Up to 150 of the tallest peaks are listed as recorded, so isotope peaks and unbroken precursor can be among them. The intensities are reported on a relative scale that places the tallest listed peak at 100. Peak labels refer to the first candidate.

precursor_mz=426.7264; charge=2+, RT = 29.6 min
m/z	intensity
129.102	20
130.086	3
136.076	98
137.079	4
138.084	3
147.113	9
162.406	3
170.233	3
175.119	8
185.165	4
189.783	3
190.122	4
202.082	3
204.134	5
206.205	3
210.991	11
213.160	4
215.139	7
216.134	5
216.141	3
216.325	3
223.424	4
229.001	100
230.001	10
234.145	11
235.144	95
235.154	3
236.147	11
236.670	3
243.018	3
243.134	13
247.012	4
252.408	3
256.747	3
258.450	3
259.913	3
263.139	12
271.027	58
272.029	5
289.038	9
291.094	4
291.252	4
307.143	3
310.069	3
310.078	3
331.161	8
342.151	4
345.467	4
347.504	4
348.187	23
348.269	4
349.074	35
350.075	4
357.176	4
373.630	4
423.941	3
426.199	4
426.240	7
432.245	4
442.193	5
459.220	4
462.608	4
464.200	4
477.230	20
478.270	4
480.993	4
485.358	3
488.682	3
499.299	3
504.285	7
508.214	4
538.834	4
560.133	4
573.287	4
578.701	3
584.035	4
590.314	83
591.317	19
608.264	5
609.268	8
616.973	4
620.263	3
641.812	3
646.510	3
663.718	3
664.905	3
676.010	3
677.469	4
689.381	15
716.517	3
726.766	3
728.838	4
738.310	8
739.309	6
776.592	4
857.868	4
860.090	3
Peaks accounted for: y1-H2O = 129.102; y1-NH3 = 130.086; imm(Y) = 136.076; imm(Y) 13C = 137.079; y1 = 147.113; VL-CO internal = 185.165; NS internal = 202.082; VL internal = 213.160; LE-CO internal = 215.139; y2-H2O = 216.134; LE-CO internal 13C = 216.141; y2 = 234.145; a2 = 235.144; a2 13C = 236.147; LE internal = 243.134; b2 = 263.139; y3-NH3 = 331.161; y3 = 348.187; LEN internal = 357.176; y4-H2O = 459.220; y4 = 477.230; y5-NH3 = 573.287; y5 = 590.314; y5 13C = 591.317; y6 = 689.381
Peptide call: YVLENSK (0.99)
PTMs: none | Error: -0.7 ppm | Matched intensity: 50% | From protein: CobW/HypB/UreG nucleotide-binding domain-containing protein (CHLRE_09g407016v5, A0A2K3DFB7) | Residues: 26-32 | Organism: Chlamydomonas reinhardtii | Measured neutral mass: 851.438 Da

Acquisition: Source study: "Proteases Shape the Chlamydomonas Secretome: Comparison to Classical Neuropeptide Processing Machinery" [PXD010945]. Species sampled: Chlamydomonas reinhardtii. The peptides result from digestion with trypsin. These spectra were measured on Orbitrap Fusion.